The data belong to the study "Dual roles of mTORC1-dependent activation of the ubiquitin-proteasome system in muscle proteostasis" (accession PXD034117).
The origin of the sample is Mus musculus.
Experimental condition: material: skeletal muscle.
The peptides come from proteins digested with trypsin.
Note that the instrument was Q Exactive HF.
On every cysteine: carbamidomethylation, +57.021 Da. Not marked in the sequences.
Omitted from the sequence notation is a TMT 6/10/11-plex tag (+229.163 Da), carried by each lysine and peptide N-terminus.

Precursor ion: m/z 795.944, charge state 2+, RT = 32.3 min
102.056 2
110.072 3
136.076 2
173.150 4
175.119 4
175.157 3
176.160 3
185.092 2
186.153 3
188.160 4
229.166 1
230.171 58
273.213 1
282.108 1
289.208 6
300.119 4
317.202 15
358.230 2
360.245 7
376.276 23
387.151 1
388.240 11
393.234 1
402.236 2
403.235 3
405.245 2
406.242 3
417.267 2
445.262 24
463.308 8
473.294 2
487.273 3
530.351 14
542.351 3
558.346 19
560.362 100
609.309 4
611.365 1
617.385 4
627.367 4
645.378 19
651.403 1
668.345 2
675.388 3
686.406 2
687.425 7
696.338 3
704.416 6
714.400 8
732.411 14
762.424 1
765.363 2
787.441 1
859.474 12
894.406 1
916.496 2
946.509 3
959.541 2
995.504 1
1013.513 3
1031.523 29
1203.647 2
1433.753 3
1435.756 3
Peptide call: SAGLSSPSDPSK
Confidence: very high, 99%
PTMs: only the fixed ones | Molecular formula: C62[13C]8H117N15[15N]2O24 | Theoretical neutral mass: 1589.8666 Da | Cleavages seen: 11 of 11 | Protein: Titin (Ttn, A2ASS6) | Protein positions: 29625-29636 | Protein's organism: Mus musculus | Observed mass: 1589.873 Da | Order taken from the database: none
Peak labels:
- int. SP, 185.092
- cleaved tag, 230.171
- int. PSD-18, 282.108
- a1, 289.208
- int. PSD, 300.119
- b1, 317.202
- a2, 360.245
- y1, 376.276
- int. SPSD, 387.151
- b2, 388.240
- a3, 417.267
- b3, 445.262
- y2, 463.308
- a4, 530.351
- y3-18, 542.351
- b4, 558.346
- y3, 560.362
- a5, 617.385
- b5-18, 627.367
- b5, 645.378
- y4, 675.388
- a6, 704.416
- b6-18, 714.400
- b6, 732.411
- y5, 762.424
- y6, 859.474
- b8, 916.496
- y7, 946.509
- b9-18, 1013.513
- b9, 1031.523
- y10, 1203.647